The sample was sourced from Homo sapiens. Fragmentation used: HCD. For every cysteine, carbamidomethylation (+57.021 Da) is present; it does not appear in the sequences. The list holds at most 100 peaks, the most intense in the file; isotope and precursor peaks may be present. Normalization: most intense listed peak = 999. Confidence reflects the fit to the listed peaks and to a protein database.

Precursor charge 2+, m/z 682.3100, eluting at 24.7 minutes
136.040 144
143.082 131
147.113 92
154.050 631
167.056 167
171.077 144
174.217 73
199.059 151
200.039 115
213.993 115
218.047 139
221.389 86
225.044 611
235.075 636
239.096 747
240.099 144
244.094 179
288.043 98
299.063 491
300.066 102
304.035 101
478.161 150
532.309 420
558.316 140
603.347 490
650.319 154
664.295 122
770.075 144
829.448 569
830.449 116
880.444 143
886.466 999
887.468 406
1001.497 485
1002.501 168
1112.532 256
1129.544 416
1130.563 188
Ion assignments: 147.113 is y1 | 532.309 is y5 | 603.347 is y6 | 829.448 is y8 | 886.466 is y9 | 1001.497 is y10 | 1129.544 is y11 | 235.075 is b2 | 478.161 is b4 | 1112.532 is y11-NH3 | 171.077 is b2-CH4SO | 650.319 is prec-CH4SO++ | 244.094 is internal QD | 830.449 is y8 13C | 887.468 is y9 13C | 1002.501 is y10 13C
Likeliest peptide: SM[Oxidation]QDGPEAGQTVK
Assignment confidence: 90%
Modified residues: oxidation on M2
Molecular formula: C54H90N16O23S
Theoretical neutral mass: 1362.6085 Da
Explained intensity: 54%
Bond coverage: 7 of 12
From protein: Bis(5'-adenosyl)-triphosphatase (FHIT, P49789)
Protein positions: 81-93
Protein's organism: Homo sapiens
Measured neutral mass: 1362.605 Da